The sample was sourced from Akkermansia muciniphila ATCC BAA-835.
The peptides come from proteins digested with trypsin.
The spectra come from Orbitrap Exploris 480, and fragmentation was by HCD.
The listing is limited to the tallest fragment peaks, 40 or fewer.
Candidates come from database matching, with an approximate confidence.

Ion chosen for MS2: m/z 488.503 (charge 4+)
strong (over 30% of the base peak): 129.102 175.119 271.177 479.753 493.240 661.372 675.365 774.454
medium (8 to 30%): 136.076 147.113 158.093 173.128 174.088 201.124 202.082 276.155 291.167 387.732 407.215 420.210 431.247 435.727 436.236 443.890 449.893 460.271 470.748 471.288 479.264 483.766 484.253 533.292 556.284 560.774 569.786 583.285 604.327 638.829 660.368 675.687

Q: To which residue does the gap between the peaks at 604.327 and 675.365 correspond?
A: Taking the difference yields 71.038, in agreement with alanine (A), residue mass 71.037.

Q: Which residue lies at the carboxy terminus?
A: Lysine, i.e. K.

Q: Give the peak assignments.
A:
mz,ion
147.113,y1
291.167,y3
420.210,y4
533.292,y5
604.327,y6
675.365,y7
483.766,y9^2
569.786,y11^2
556.284,b5
407.215,b7^2
435.727,b8^2
493.240,b9^2
449.893,b12^3
583.285,b16^3
129.102,y1-H2O
484.253,precursor-NH3^4
271.177,internal KAA
136.076,imm Y

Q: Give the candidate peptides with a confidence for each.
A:
- AARQEKEGDYKAALESGK | 0.99